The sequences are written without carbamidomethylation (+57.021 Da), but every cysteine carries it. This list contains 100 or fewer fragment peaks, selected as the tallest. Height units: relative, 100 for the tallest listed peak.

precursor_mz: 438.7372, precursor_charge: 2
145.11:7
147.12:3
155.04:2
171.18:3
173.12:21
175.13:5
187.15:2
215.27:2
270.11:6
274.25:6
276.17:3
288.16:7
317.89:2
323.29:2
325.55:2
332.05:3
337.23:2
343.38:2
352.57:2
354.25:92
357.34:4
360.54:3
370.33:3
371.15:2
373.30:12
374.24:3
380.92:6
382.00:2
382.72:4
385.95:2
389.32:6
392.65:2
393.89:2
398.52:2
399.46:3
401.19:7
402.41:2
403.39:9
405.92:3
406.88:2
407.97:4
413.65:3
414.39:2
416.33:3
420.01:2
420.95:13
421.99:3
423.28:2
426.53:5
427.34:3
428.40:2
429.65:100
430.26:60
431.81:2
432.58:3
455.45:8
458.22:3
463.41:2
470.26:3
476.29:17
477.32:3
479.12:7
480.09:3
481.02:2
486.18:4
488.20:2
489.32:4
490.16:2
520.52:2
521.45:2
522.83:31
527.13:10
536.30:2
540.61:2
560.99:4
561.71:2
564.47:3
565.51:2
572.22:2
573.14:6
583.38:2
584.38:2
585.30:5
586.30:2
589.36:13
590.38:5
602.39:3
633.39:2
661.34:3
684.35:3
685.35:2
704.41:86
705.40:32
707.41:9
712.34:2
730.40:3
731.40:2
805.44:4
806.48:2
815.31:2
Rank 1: ATDLSIEK
Probability correct: 0.99
Calculated monoisotopic mass: 875.4600 Da
Cleavages seen: 7 of 7
Protein match: adenylate kinase (CHLRE_07g325723v5, A8JH21)
Location: 298-305
Precursor neutral mass: 875.460 Da
Ions assigned:
145.11 a(2)
147.12 y(1)
173.12 b(2)
270.11 b(3)-H2O
276.17 y(2)
288.16 b(3)
373.30 a(4)
389.32 y(3)
401.19 b(4)
403.39 y(7) 2+
429.65 parent-H2O 2+
470.26 b(5)-H2O
476.29 y(4)
477.32 y(4) isotope
583.38 b(6)-H2O
589.36 y(5)
590.38 y(5) isotope
704.41 y(6)
705.40 y(6) isotope
712.34 b(7)-H2O
730.40 b(7)
731.40 b(7) isotope
805.44 y(7)
806.48 y(7) isotope

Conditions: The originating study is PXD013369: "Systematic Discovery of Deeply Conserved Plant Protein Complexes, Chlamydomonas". The specimen is from Chlamydomonas reinhardtii. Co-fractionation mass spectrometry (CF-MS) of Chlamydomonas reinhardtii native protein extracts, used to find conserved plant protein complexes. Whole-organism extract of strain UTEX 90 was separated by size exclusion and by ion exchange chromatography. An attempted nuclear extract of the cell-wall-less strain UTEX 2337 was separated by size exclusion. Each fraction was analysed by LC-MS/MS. The sample: run type: fraction series; strain: UTEX 2337 (cell wall-less); material: whole cells; extract: nuclear extract (CelLytic PN kit); method: size exclusion fractionation (BioSep-SEC-s4000), Orbitrap Fusion; fraction: 27. Proteins were cut into peptides with trypsin. Fragment masses are of low resolution, good to about 0.5 m/z.